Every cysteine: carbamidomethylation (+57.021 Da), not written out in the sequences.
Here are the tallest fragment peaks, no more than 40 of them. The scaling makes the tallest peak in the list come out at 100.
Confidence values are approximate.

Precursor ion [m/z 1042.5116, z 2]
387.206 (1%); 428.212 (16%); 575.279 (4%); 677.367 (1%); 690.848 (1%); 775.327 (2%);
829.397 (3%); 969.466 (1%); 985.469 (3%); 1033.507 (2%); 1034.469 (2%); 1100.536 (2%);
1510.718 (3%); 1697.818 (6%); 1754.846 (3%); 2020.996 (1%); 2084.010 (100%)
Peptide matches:
1. CLIPTSAHGTNPASSAMAGLK, tentative, 60%
Measured neutral mass: 2083.009 Da
Fragment ions: b3 = 387.206, y7 = 677.367, b20++ = 969.466, parent-H2O++ = 1033.507, y18 = 1697.818

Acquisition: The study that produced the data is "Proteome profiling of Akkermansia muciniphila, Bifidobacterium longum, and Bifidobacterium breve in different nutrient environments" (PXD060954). Sample source (organism): Akkermansia muciniphila ATCC BAA-835. Experimental condition: strain: ATCC BAA-835; treatment: monoculture; medium: BHI base medium; material: cell pellet; time: 24 h. Peptides were generated by digestion with trypsin. Instrument | timsTOF Pro.